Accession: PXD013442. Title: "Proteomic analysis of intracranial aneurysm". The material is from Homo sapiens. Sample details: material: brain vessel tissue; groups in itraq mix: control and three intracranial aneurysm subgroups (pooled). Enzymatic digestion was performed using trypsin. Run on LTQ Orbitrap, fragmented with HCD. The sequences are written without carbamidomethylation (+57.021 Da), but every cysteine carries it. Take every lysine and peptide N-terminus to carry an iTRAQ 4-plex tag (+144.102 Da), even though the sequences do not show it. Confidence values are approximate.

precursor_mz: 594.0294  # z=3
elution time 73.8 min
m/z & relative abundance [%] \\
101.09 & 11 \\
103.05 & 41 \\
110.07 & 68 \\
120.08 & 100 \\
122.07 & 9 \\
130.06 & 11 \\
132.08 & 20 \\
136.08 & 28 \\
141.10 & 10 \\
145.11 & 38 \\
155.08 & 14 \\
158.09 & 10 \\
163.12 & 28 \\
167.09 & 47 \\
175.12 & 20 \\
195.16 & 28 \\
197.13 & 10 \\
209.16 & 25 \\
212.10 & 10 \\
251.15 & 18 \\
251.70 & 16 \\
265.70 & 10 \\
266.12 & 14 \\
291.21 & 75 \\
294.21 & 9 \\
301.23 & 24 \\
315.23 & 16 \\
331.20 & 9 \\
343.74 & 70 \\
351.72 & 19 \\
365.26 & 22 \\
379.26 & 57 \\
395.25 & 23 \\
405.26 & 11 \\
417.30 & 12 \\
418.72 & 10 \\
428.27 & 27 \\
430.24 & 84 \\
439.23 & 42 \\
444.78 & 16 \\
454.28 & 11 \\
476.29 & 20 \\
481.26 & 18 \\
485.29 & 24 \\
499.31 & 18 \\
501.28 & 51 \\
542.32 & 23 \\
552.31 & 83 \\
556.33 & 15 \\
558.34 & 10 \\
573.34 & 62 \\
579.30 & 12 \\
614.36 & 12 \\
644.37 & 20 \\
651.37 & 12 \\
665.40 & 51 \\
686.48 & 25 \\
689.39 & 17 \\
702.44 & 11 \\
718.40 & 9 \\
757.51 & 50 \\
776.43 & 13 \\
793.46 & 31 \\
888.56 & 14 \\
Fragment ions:
175.12  y1 +R
439.23  y3 +TY
552.31  y4 +I
665.40  y5 +I
793.46  y6 +Q
417.30  b1 +K
209.16  b1^2+
265.70  b2^2+ +I
315.23  b3^2+ +V
686.48  b4 +G
343.74  b4^2+
757.51  b5 +A
379.26  b5^2+
888.56  b6 +M
444.78  b6^2+
558.34  b8^2+ +VQ
158.09  y1-NH3
776.43  y6-NH3
136.08  Y immonium
145.11  cleaved tag
Plausible peptides: {"KIVGAMVQIITYR": "99%"}
Formula: C76[13C]6H142N20[15N]2O19S
Matched intensity: 36%
Taxon: Homo sapiens
Observed mass: 1779.066 Da